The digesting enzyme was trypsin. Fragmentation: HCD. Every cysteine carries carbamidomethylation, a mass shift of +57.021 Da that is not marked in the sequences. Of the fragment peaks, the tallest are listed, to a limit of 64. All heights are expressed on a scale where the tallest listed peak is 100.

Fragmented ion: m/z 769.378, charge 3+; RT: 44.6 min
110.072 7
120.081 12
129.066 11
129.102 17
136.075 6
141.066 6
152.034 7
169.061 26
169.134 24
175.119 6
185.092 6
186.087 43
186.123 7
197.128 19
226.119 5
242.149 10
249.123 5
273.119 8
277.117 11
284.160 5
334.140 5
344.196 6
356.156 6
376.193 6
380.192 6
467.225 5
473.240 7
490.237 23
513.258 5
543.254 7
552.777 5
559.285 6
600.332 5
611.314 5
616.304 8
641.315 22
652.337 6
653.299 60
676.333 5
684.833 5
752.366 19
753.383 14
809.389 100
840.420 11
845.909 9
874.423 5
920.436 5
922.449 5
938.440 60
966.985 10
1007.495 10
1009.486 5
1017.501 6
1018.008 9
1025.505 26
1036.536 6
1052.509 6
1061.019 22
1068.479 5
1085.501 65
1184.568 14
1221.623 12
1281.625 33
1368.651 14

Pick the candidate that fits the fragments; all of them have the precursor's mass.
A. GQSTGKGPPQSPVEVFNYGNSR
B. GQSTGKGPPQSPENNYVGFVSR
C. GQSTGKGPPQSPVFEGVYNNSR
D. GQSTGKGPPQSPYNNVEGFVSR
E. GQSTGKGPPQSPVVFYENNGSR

GQSTGKGPPQSPVFEGVYNNSR, labeled C. b and y ions with a match: 22 for A, 17 for B, 27 for C, 17 for D and 21 for E.

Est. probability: 0.99
Fragment assignments: {"y_7": 809.389, "y_9": 1085.501, "y_8": 938.440, "y_5": 653.299, "b_2": 186.087, "y_11": 1281.625, "b_11": 1025.505, "b_2-NH3": 169.061, "PV-CO internal": 169.134, "y_4": 490.237, "y_20++": 1061.019, "y_11++": 641.315, "PV internal": 197.128, "y_6": 752.366, "y_10": 1184.568, "y_12": 1368.651, "imm(F)": 120.081, "b_13": 1221.623, "FE internal": 277.117, "y_18++": 966.985, "b_11-H2O": 1007.495, "y_19++ 13C": 1018.008, "y_15++": 845.909, "b_3": 273.119, "b_7": 616.304, "y_9++": 543.254, "PVFE internal": 473.240, "GK internal": 186.123, "PVF internal": 344.196, "y_19++": 1017.501, "GPPQ internal": 380.192, "b_6": 559.285, "y_1": 175.119, "y_20-NH3++": 1052.509, "imm(Y)": 136.075, "y_3": 376.193, "b_4-H2O": 356.156, "SP internal": 185.092, "y_9-NH3": 1068.479, "SPV internal": 284.160, "PQ internal": 226.119, "b_13++": 611.314, "b_14-NH3++": 676.333, "y_12++": 684.833, "b_12-H2O++": 552.777, "FEG internal": 334.140, "y_16++": 874.423, "b_11++": 513.258, "FE-CO internal": 249.123}